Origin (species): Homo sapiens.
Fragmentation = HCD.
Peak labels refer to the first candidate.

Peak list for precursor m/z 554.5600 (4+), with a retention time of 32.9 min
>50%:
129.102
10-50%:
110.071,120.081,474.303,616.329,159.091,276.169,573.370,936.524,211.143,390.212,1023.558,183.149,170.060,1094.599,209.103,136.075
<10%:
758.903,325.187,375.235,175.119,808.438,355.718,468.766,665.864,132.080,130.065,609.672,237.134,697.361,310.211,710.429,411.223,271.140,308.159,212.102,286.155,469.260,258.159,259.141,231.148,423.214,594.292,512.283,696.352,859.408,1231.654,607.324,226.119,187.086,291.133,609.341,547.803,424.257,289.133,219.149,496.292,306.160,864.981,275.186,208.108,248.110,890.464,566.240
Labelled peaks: 175.119 [y1+ +R], 375.235 [y3+ +VT], 474.303 [y4+ +V], 573.370 [y5+ +V], 710.429 [y6+ +H], 355.718 [y6++], 936.524 [y8+ +PE], 468.766 [y8++], 1023.558 [y9+ +S], 512.283 [y9++], 1094.599 [y10+ +A], 547.803 [y10++], 1231.654 [y11+ +H], 616.329 [y11++], 411.223 [y11+++], 665.864 [y12++ +V], 758.903 [y13++ +W], 808.438 [y14++ +V], 864.981 [y15++ +L], 609.341 [y16+++ +P], 276.169 [b2+ +FK], 390.212 [b3+ +N], 607.324 [y11-H2O++], 258.159 [b2-H2O+], 259.141 [b2-NH3+], 469.260 [b4-H2O+], 183.149 [internal PL-CO], 209.103 [internal HA], 211.143 [internal PL], 212.102 [internal NP], 237.134 [internal VH], 286.155 [internal VW], 310.211 [internal PLV], 325.187 [internal NPL], 423.214 [internal WVH], 424.257 [internal NPLV], 496.292 [internal PLVW], 110.071 [H immonium], 120.081 [F immonium], 159.091 [W immonium], 609.672 [y16+++ M+1]
Leading candidate: FKNPLVWVHASPEHVVVTR
Posterior probability: 0.99
Modifications: none
Molecular formula: C104H159N29O25
Intensity explained: 68%
Backbone bonds with an ion: 15 of 18
Protein: Inter-alpha-trypsin inhibitor heavy chain H4 (ITIH4, Q14624)
Protein positions: 787-805
Measured neutral mass: 2214.211 Da
Residues whose order the peaks leave open: F1-K2, P12-E13, V17-T18